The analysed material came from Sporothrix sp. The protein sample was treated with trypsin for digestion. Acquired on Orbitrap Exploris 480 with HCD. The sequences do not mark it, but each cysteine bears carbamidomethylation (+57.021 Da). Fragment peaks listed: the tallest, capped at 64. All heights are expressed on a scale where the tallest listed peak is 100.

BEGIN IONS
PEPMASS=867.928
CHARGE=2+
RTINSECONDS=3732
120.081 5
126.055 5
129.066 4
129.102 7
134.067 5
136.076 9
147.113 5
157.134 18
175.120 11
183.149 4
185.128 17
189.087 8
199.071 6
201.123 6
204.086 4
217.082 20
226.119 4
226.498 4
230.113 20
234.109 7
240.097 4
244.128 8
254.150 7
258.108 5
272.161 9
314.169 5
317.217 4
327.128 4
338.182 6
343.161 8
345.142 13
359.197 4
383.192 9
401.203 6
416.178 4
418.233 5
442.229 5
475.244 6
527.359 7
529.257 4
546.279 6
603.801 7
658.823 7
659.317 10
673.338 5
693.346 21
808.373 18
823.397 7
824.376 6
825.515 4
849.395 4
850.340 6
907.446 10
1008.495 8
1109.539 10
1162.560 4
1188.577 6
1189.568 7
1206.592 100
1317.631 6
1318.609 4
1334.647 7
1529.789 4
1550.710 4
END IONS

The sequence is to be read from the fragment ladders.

For the precursor at m/z 867.928 in charge state 2+, the neutral mass is 1733.841 Da.

The y-ion series, read from the C-terminus, with a start of 19.018 (water plus a proton):
y1 175.120: +156.102 = R
y2 338.182: +163.062 = Y
y3 475.244: +137.062 = H
y4 546.279: +71.035 = A
y5 693.346: +147.067 = F
y6 808.373: +115.027 = D
y7 907.446: +99.073 = V
y8 1008.495: +101.049 = T
y9 1109.539: +101.044 = T
y10 1206.592: +97.053 = P
y11 1334.647: +128.055 = Q
y13 1550.710: +216.063 = perhaps D + T, or E + S (order unknown)
Taking the last y ion from MH+ leaves 184.14 = perhaps A + L/I (order unknown)

b series, N-terminal end first, starting from the mass of a proton (1.007):
b2 185.128: +184.121 = perhaps A + L/I (order unknown)
b3 272.161: +87.033 = S
b4 401.203: +129.042 = E
b5 529.257: +128.054 = Q
b 1189.568: +660.311 = a gap (residues unknown)

So far the sequence reads <gap 184.121>SEQPTTVDFAHYR, with masses in place of the unread parts.

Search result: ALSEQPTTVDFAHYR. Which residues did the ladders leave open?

184.121 = AL (calculated 184.121)
Total: 1733.837 Da calculated, 1733.841 Da from the precursor.

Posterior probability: 99%
Interpreted peaks: {"F immonium": 120.081, "Y immonium": 136.076, "a2": 157.134, "y1": 175.120, "b2": 185.128, "int SE-CO": 189.087, "int SE-H2O": 199.071, "int LS": 201.123, "int SE": 217.082, "int QP": 226.119, "int EQ-CO": 230.113, "int EQ-H2O": 240.097, "b3-H2O": 254.150, "int EQ": 258.108, "b3": 272.161, "int SEQ-H2O": 327.128, "y2": 338.182, "int SEQ": 345.142, "b4-H2O": 383.192, "b4": 401.203, "y3": 475.244, "b5": 529.257, "y4": 546.279, "y10 2+": 603.801, "y11-H2O 2+": 658.823, "y11-NH3 2+": 659.317, "y5": 693.346, "y6": 808.373, "y14-H2O 2+": 823.397, "y7": 907.446, "y8": 1008.495, "y9": 1109.539, "y10-H2O": 1188.577, "b11": 1189.568, "y10": 1206.592, "y11-NH3": 1317.631, "y11": 1334.647, "y13": 1550.710}